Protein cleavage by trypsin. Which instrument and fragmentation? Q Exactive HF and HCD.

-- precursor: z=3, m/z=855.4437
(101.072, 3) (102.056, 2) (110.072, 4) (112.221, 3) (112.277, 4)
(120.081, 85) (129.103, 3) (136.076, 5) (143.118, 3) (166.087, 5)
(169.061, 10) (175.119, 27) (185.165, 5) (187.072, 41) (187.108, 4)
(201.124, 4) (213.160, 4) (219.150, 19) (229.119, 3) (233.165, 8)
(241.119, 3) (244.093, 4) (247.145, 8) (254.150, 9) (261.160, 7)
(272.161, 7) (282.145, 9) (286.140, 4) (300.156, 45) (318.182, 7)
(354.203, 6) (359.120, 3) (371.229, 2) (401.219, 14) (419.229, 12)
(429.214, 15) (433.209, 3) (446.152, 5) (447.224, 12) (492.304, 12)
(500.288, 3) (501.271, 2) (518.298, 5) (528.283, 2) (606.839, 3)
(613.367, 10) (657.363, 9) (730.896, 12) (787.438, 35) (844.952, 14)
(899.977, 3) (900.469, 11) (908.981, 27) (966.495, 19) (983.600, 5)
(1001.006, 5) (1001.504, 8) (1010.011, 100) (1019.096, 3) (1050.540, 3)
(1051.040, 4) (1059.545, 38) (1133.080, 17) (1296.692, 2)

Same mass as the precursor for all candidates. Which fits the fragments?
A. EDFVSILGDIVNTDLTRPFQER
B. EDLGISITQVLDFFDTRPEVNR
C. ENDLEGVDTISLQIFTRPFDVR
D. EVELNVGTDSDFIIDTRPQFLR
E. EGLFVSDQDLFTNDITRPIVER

Option E, EGLFVSDQDLFTNDITRPIVER. b and y ions matched to peaks: 1 for A, 1 for B, 4 for C, 3 for D and 17 for E.

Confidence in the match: confident
Fragment assignments: 101.072 (imm(Q)) | 102.056 (a1) | 120.081 (imm(F)) | 169.061 (b2-H2O) | 175.119 (y1) | 185.165 (internal-IV-CO) | 187.072 (b2) | 187.108 (internal-VS) | 201.124 (internal-DL-CO) | 213.160 (internal-IV) | 219.150 (internal-FV-CO) | 229.119 (internal-DL) | 233.165 (internal-LF-CO) | 244.093 (internal-DQ) | 247.145 (internal-FV) | 261.160 (internal-LF) | 272.161 (a3) | 282.145 (b3-H2O) | 300.156 (b3) | 318.182 (internal-GLF) | 359.120 (internal-DQD) | 419.229 (a4) | 429.214 (b4-H2O) | 446.152 (internal-SDQD) | 447.224 (b4) | 492.304 (y8^2+) | 528.283 (b5-H2O) | 606.839 (y10^2+) | 613.367 (y5) | 657.363 (y11^2+) | 730.896 (y12^2+) | 787.438 (y13^2+) | 844.952 (y14^2+) | 899.977 (y15-H2O^2+) | 900.469 (y15-NH3^2+) | 908.981 (y15^2+) | 966.495 (y16^2+) | 983.600 (y8) | 1001.006 (y17-H2O^2+) | 1001.504 (y17-NH3^2+) | 1010.011 (y17^2+) | 1050.540 (y18-H2O^2+) | 1051.040 (y18-NH3^2+) | 1059.545 (y18^2+) | 1133.080 (y19^2+) | 1296.692 (y11-NH3)